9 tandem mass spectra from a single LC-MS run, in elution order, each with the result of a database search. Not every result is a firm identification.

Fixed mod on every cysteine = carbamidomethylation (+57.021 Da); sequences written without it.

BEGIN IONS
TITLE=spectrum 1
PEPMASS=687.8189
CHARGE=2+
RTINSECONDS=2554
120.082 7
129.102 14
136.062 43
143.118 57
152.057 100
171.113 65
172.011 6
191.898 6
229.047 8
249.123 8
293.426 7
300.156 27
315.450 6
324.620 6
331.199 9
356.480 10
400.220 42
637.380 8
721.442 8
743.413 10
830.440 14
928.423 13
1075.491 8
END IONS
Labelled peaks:
ion	m/z
imm. F	120.082
y1-H2O	129.102
a2	143.118
b2	171.113
b3	300.156
y3	331.199
y4-H3PO4	400.220
y8-H3PO4	743.413
y9-H3PO4	830.440
y9	928.423
y10	1075.491
Rank 1: AVEFSSGAKS(+79.97)PSK
Assignment confidence: 90%
Other possibilities: none
Source protein: Adenomatous polyposis coli protein (APC, P25054)
Residues: 1351-1363
Order not fixed by the main ion series: A1-V2, S5-S10, P11-K13

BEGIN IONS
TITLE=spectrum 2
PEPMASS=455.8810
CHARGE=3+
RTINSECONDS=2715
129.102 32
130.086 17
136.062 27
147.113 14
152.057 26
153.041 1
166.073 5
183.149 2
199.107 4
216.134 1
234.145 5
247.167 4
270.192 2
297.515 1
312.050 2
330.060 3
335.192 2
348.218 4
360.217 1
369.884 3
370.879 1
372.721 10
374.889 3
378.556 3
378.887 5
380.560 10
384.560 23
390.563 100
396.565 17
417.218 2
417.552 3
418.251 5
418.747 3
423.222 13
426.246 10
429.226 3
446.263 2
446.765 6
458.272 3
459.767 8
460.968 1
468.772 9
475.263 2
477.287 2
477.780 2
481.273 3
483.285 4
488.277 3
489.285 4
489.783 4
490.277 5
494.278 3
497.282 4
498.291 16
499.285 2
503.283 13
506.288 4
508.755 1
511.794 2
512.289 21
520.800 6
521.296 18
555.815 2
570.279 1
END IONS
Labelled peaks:
ion	m/z
y1-H2O	129.102
y1-NH3	130.086
y1	147.113
y2-H2O	216.134
y2	234.145
b2	270.192
y3	335.192
b6-H3PO4 2+	348.218
y7-H3PO4 2+	372.721
precursor-H3PO4 3+	423.222
b4-H3PO4	426.246
Rank 1: RLSS(+79.97)LRAS(+79.97)TSK
Assignment confidence: 55%
Other possibilities: RLS(+79.97)SLRAS(+79.97)TSK [35%]; anything else [10%]
Source protein: Small ribosomal subunit protein eS6 (RPS6, P62753)
Residues: 233-243

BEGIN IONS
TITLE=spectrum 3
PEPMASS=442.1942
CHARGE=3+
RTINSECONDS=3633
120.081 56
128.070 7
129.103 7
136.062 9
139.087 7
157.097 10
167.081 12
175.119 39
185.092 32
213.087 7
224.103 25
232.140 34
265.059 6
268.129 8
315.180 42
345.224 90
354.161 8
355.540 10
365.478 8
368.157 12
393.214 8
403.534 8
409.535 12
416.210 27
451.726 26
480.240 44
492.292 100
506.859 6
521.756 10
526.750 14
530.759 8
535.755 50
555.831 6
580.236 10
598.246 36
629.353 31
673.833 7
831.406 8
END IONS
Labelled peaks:
ion	m/z
imm. F	120.081
b2-H3PO4	167.081
y1	175.119
y2	232.140
b2	265.059
b3-H3PO4	268.129
y5 2+	315.180
y3	345.224
b8-H3PO4 2+	368.157
precursor-H3PO4 3+	409.535
y7 2+	416.210
y8 2+	451.726
y9 2+	480.240
y4	492.292
y10-H2O 2+	521.756
b11-H3PO4 2+	526.750
y10 2+	530.759
b7-H3PO4	598.246
y5	629.353
y7	831.406
Rank 1: S(+79.97)PTGASDHFLGR
Assignment confidence: 95%
Other possibilities: none
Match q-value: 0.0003
Source protein: BAH and coiled-coil domain-containing protein 1 (BAHCC1, Q9P281)
Residues: 2110-2121
Order not fixed by the main ion series: S1-P2, S6-D7

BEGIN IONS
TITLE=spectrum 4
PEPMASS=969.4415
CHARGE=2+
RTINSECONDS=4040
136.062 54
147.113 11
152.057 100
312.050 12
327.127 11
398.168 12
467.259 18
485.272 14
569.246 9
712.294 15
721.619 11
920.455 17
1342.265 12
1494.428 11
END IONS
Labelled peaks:
ion	m/z
y1	147.113
b3	327.127
b4	398.168
y5-H2O	467.259
y5	485.272
precursor-H3PO4 2+	920.455
Rank 1: (-17.03)-QNTASPGS(+79.97)PVNSHLPGSPK
Assignment confidence: 25%
Other possibilities: (-17.03)-QNTAS(+79.97)PGSPVNSHLPGSPK [15%]; (-17.03)-QNTASPGSPVNS(+79.97)HLPGSPK [15%]; anything else [45%]

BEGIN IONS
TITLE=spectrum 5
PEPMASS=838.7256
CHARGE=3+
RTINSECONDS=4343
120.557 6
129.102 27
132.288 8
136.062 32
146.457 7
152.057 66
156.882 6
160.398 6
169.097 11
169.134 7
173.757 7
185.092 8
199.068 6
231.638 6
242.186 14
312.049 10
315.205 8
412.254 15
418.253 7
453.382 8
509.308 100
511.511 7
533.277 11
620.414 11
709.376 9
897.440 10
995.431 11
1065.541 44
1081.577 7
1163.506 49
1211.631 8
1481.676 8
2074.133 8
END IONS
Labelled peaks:
ion	m/z
y1-H2O	129.102
PA internal	169.097
b2	242.186
y3	315.205
y4	412.254
y5	509.308
y11-H3PO4 2+	533.277
b6-H3PO4	620.414
y7-H3PO4	709.376
y9-H3PO4	897.440
y9	995.431
y11-H3PO4	1065.541
y11	1163.506
Rank 1: LKS(+79.97)PVLSNTTTEPASTMS(+79.97)PPPAK
Assignment confidence: 70%
Other possibilities: anything else [30%]

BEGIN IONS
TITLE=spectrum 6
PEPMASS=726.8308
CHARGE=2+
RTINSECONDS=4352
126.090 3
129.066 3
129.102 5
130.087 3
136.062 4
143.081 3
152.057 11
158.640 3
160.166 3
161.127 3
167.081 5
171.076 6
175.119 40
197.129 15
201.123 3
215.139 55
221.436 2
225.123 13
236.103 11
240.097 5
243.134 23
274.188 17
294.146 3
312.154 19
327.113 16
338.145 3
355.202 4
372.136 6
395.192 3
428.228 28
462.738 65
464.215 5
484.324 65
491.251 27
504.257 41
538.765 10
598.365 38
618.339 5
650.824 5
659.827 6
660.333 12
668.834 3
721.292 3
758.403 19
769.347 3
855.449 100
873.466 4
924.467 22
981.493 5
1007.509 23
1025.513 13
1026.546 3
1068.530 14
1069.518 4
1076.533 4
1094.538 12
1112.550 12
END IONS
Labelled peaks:
ion	m/z
y1	175.119
LS internal	201.123
a2	215.139
b2-H2O	225.123
b2	243.134
y2	274.188
b3-H2O	312.154
PCN internal	372.136
y7 2+	428.228
y8-H3PO4 2+	462.738
y4	484.324
y5	598.365
y6	758.403
y7	855.449
y8-H3PO4	924.467
y9-H3PO4	1025.513
y10-H3PO4	1112.550
Rank 1: ELSTS(+79.97)PCNPIVR
Assignment confidence: 98%
Other possibilities: none
Source protein: Zinc finger protein 106 (ZNF106, Q9H2Y7)
Residues: 637-648
Order not fixed by the main ion series: E1-L2, S3-S5, P9-I10

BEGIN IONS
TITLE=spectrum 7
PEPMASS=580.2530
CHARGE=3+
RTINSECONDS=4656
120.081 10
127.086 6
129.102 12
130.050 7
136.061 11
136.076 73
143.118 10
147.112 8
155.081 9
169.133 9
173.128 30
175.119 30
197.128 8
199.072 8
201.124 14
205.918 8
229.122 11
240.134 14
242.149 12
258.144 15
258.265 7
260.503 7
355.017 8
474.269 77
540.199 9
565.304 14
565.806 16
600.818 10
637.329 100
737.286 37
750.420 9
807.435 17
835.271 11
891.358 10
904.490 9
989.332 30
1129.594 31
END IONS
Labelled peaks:
ion	m/z
PG-CO internal	127.086
b1	130.050
imm. Y	136.076
PG internal	155.081
y1	175.119
y4-NH3 2+	229.122
y4	474.269
b5	540.199
y5	637.329
b7-H3PO4	737.286
y6	750.420
y7	807.435
b7	835.271
b9-H3PO4	891.358
y8	904.490
b9	989.332
Rank 1: (+42.01)-SESGHS(+79.97)QPGLYGIER
Assignment confidence: 75%
Other possibilities: (+42.01)-SES(+79.97)GHSQPGLYGIER [15%]; (+42.01)-S(+79.97)ESGHSQPGLYGIER [5%]
Source protein: Nonsense-mediated mRNA decay factor SMG9 (SMG9, Q9H0W8)
Residues: 2-16

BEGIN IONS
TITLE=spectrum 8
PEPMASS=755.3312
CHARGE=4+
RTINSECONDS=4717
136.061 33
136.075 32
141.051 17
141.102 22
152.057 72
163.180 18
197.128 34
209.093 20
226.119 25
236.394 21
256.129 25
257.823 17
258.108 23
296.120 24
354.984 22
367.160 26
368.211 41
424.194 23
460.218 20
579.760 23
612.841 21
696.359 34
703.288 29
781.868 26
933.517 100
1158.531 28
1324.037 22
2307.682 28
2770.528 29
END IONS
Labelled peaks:
ion	m/z
y9 2+	579.760
y5	696.359
b7	703.288
y9	1158.531
Rank 1: TSADAQEPASPVVS(+79.97)PQQSPPTS(+79.97)PHTWR
Assignment confidence: 20%
Other possibilities: TSADAQEPASPVVSPQQS(+79.97)PPTS(+79.97)PHTWR [15%]; TSADAQEPAS(+79.97)PVVSPQQSPPTS(+79.97)PHTWR [15%]; anything else [50%]

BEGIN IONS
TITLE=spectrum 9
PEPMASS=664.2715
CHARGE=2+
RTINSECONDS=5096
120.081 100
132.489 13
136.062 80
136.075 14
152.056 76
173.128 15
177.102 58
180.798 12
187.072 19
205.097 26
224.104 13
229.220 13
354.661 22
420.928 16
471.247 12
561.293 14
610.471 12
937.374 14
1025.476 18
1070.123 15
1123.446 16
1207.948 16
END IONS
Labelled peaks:
ion	m/z
imm. F	120.081
imm. Y	136.075
a2	177.102
GE internal	187.072
b2	205.097
y7	937.374
y9-H3PO4	1025.476
y9	1123.446
Rank 1: GFGEYSRS(+79.97)PTF
Assignment confidence: 45%
Other possibilities: GFGEYSRSPT(+79.97)F [5%]; GFGEYS(+79.97)RSPTF [5%]; anything else [45%]

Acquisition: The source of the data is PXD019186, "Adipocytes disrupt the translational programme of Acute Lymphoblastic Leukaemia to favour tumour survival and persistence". Sample: Homo sapiens. Sample details: strain: Nalm-6; material: leukaemia cells isolated from co-culture; health: acute lymphoblastic leukaemia; medium: RPMI 1640 with 10% FBS; extract: phosphopeptides (TiO2 enrichment). Digested with trypsin. The mass spectrometer used was Q Exactive, with HCD as the fragmentation method.